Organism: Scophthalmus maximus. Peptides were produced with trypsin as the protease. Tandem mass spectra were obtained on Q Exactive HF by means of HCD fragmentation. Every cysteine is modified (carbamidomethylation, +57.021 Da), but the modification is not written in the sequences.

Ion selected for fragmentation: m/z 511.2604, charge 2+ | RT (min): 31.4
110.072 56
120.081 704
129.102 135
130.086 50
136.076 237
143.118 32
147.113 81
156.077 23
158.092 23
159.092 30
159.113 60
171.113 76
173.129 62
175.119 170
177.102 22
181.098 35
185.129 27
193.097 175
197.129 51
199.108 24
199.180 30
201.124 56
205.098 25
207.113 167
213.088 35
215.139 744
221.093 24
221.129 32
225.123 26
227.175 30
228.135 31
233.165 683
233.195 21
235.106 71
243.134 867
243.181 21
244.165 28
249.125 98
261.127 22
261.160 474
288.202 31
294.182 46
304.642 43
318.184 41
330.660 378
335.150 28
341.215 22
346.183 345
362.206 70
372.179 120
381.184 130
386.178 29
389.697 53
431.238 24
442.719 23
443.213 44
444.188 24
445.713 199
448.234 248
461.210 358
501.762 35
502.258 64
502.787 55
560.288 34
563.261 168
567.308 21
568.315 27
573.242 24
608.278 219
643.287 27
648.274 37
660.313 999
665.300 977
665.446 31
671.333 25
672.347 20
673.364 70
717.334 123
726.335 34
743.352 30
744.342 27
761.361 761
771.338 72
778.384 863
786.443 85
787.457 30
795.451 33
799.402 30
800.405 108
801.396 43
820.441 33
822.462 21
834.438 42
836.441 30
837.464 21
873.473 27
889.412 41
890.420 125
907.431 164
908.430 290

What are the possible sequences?
IFTPDLCR
Probability: 99%
Close rivals: none in contention

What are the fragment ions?
175.12: y1+ +R | 335.15: y2+ +C | 448.23: y3+ +L | 563.26: y4+ +D | 660.31: y5+ +P | 330.66: y5++ | 761.36: y6+ +T | 381.18: y6++ | 908.43: y7+ +F | 261.16: b2+ +IF | 362.21: b3+ +T | 158.09: y1-NH3+ | 643.29: y5-NH3+ | 743.35: y6-H2O+ | 744.34: y6-NH3+ | 372.18: y6-H2O++ | 890.42: y7-H2O+ | 445.71: y7-H2O++ | 233.17: a2+ | 502.26: precursor-H2O++ | 171.11: TP-CO internal | 181.10: TP-H2O internal | 199.11: TP internal | 213.09: PD internal | 221.13: FT-CO internal | 249.13: FT internal | 120.08: immonium F

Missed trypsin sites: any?
No site was missed.

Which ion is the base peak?
Peak at m/z 660.313, assigned y5+: the last 5 residues (PDLCR), charge 1+.